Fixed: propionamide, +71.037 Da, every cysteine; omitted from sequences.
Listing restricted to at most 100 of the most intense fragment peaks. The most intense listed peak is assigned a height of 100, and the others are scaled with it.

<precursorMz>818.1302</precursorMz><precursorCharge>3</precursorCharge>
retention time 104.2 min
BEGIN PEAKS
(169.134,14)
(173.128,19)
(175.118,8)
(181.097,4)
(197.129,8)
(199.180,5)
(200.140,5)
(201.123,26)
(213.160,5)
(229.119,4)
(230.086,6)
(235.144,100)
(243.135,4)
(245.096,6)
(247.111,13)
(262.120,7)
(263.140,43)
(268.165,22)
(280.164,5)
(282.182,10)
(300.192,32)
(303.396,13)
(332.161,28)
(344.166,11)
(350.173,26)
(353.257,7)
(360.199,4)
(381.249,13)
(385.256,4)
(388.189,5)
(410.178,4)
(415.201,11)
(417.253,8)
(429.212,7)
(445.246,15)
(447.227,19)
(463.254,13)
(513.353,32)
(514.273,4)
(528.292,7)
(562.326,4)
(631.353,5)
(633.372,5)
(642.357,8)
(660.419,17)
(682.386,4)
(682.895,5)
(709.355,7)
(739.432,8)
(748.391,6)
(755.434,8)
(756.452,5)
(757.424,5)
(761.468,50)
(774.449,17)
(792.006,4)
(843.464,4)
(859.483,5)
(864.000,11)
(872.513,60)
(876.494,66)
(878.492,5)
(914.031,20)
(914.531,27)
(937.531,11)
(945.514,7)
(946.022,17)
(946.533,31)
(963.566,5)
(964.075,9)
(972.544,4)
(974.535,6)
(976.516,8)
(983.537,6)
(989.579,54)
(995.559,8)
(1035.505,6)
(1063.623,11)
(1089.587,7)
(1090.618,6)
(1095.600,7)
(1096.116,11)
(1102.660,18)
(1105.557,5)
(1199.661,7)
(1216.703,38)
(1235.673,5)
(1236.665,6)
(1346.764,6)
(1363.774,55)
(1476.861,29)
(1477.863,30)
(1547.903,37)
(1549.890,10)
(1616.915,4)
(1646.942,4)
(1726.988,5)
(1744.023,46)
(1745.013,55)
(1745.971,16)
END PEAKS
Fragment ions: 513.353 = y4, 660.419 = y5 +F, 761.468 = y6 +T, 876.494 = y7 +D, 989.579 = y8 +I, 1102.660 = y9 +L, 1216.703 = y10 +N, 1363.774 = y11 +F, 682.386 = y11++, 1476.861 = y12 +L, 1547.903 = y13 +A, 774.449 = y13++, 1646.942 = y14 +V, 1744.023 = y15 +P, 872.513 = y15++, 946.022 = y16++ +M(ox), 995.559 = y17++ +V, 1095.600 = y19++ +SL, 263.140 = b2 +YV, 350.173 = b3 +S, 463.254 = b4 +L, 562.326 = b5 +V, 709.355 = b6 +M(ox), 976.516 = b9 +PVA, 1089.587 = b10 +L, 1236.665 = b11 +F, 200.140 = y3-NH3++, 859.483 = y7-NH3, 972.544 = y8-NH3, 1199.661 = y10-NH3, 1346.764 = y11-NH3, 1726.988 = y15-NH3, 864.000 = y15-NH3++, 914.031 = y16-CH4SO++, 937.531 = y16-NH3++, 963.566 = y17-CH4SO++, 1063.623 = y19-CH4SO++, 332.161 = b3-H2O, 445.246 = b4-H2O, 235.144 = a2, 169.134 = internal-PV-CO, 173.128 = internal-SL-CO, 197.129 = internal-PV, 201.123 = internal-SL, 213.160 = internal-LV, 229.119 = internal-ID, 245.096 = internal-M(ox)P, 247.111 = internal-VM(ox), 262.120 = internal-FN, 268.165 = internal-PVA, 282.182 = internal-VSL-H2O, 300.192 = internal-VSL, 344.166 = internal-VM(ox)P, 381.249 = internal-PVAL, 415.201 = internal-M(ox)PVA, 447.227 = internal-SLVM(ox), 642.357 = internal-PVALFN, 914.531 = y16-CH4SO++ 13C, 964.075 = y17-CH4SO++ 13C, 1477.863 = y12 13C, 1745.013 = y15 13C
Assignment: YVSLVM(ox)PVALFNLIDTFPLRK
Match confidence: 99%
Modified residues: oxidation on M6
Cleavages seen: 16 of 20
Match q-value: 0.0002
Species: Homo sapiens
Neutral mass: 2451.369 Da

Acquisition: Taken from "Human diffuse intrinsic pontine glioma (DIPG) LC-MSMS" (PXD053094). The sample under study is from Homo sapiens. Experimental condition: material: anti-Flag immunoprecipitate from whole-cell lysate; extract: Flag affinity pull-down, SDS-PAGE gel bands. Proteins were proteolysed with trypsin. The spectra come from Q Exactive HF, and fragmentation was by HCD.